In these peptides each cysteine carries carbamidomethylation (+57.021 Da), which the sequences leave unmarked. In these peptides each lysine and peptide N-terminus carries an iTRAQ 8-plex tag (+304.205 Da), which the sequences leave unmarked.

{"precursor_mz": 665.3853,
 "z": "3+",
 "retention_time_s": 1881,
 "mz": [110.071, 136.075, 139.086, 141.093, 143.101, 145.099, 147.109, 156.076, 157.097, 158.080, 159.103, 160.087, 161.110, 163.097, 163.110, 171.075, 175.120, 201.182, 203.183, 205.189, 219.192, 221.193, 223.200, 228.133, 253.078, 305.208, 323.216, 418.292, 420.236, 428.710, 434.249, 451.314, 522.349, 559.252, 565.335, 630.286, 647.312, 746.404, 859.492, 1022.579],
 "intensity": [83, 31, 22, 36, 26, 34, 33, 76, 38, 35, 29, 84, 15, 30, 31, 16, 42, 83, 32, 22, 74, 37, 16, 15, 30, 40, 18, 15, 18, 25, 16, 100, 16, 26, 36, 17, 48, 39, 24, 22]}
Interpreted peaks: y1 +K at 451.314, y2 +A at 522.349, y8 at 1022.579, b5 at 746.404, b6 +I at 859.492, tag ion at 305.208
Suggested sequence: GAAQNIIPSSTGAAK, probability 0.90
Modified residues: only the fixed ones
Molecular formula: C72[13C]14H148N24[15N]2O27
Theoretical neutral mass: 1993.1418 Da
Mass error: -3.9 ppm
Bonds covered: 5 of 14
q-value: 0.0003
Residues whose order the peaks leave open: G1-N5, P8-A13

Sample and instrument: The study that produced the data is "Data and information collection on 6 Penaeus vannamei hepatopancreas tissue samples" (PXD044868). The sample was taken from Penaeus vannamei. Experimental condition: material: hepatopancreas; treatment: white spot syndrome virus infection; time: 12 h post infection. Digestion of the proteins employed trypsin. Instrument used: Q Exactive HF.